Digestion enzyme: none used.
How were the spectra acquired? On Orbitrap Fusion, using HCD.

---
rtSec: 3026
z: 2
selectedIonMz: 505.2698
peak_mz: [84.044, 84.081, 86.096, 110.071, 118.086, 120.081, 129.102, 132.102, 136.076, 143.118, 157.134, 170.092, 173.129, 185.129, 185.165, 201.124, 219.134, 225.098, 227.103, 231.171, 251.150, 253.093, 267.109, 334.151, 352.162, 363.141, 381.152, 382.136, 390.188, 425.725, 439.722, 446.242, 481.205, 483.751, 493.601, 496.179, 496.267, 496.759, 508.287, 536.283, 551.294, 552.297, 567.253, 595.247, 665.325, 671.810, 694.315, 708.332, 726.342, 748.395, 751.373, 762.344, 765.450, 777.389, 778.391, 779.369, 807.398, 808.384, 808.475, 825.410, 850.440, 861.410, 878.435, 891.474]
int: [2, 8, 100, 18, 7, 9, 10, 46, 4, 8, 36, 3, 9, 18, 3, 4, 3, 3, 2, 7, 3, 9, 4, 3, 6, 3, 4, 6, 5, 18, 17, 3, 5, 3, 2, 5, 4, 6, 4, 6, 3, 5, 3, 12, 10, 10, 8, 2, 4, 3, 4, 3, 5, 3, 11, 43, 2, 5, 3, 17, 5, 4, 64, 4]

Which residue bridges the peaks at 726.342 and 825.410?
Observed difference: 99.068. Matching residue: valine (V). Residue mass: 99.068.

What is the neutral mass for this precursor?
Applying (m/z − 1.00728) × 2 yields 1008.525 Da.

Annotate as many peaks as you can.
86.096 (L/I immonium), 878.435 (b8), 132.102 (y1), 779.369 (b7), 157.134 (a2), 185.129 (b2), 110.071 (H immonium), 825.410 (y7), 439.722 (b8 2+), 665.325 (b6), 253.093 (internal-DH), 231.171 (y2), 496.759 (precursor-NH3 2+), 352.162 (internal-VDH), 382.136 (internal-DHE), 536.283 (b5), 850.440 (a8), 481.205 (internal-VDHE), 496.179 (internal-DHEN), 390.188 (b7 2+), 808.384 (y7-NH3), 267.109 (internal-HE), 496.267 (precursor-H2O 2+), 508.287 (a5), 751.373 (a7), 381.152 (internal-HEN), 726.342 (y6), 861.410 (b8-NH3), 762.344 (b7-NH3), 363.141 (internal-HEN-H2O), 225.098 (internal-DH-CO), 84.044 (E-H2O immonium), 708.332 (y6-H2O), 807.398 (y7-H2O)

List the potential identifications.
ALVDHENVI
Posterior probability: 0.99

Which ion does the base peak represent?
m/z 86.096, ion L/I immonium, the immonium ion of leucine or isoleucine.